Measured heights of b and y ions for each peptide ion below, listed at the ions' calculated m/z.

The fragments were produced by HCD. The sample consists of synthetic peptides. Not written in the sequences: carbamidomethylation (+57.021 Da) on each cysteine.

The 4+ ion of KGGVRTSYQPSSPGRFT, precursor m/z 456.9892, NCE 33
-----
    120.0655 3 = y1
    186.1237 1 = b2
    267.1339 1 = y2
    289.1583 60 = y5^2
    300.1848 1 = b6^2
    326.5103 3 = b9^3
    332.6743 3 = y6^2
    343.7008 9 = b7^2
    376.1903 1 = y7^2
    387.8719 2 = b11^3
    416.8826 1 = b12^3
    423.2350 2 = y3
    424.7167 4 = y8^2
    425.2325 64 = b8^2
    449.2335 1 = b13^3
    480.2565 35 = y4
    489.2618 95 = b9^2
    498.3147 1 = b5
    537.7881 4 = b10^2
    569.2971 1 = b16^3
    577.3093 100 = y5
    581.3042 5 = b11^2
    624.8202 1 = b12^2
    664.3413 40 = y6
    686.3944 1 = b7
    751.3734 7 = y7
    848.4261 4 = y8
    977.5163 5 = b9
-----

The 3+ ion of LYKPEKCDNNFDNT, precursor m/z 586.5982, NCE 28
-----
    120.0655 100 = y1
    234.1084 24 = y2
    277.1547 62 = b2
    380.2236 2 = b6^2
    405.2496 15 = b3
    460.2390 5 = b7^2
    502.3024 3 = b4
    517.7524 13 = b8^2
    574.7739 9 = b9^2
    628.7460 2 = y10^2
    631.3450 8 = b5
    631.7953 51 = b10^2
    677.2724 2 = y11^2
    705.3295 20 = b11^2
    724.2897 10 = y6
    741.3199 6 = y12^2
    759.4399 4 = b6
    762.8430 73 = b12^2
    819.8645 29 = b13^2
    1034.4976 3 = b8
    1148.5405 2 = b9
-----

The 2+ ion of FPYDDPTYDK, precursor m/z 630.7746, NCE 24
-----
    147.1128 5 = y1
    245.1284 13 = b2
    262.1397 4 = y2
    408.1918 3 = b3
    425.2031 2 = y3
    508.7140 6 = y8^2
    523.2188 4 = b4
    557.2404 100 = y9^2
    623.3035 27 = y5
    638.2457 16 = b5
    738.3304 6 = y6
    836.3461 1 = b7
    853.3574 12 = y7
    999.4094 1 = b8
    1016.4207 31 = y8
    1113.4735 9 = y9
    1114.4364 4 = b9
-----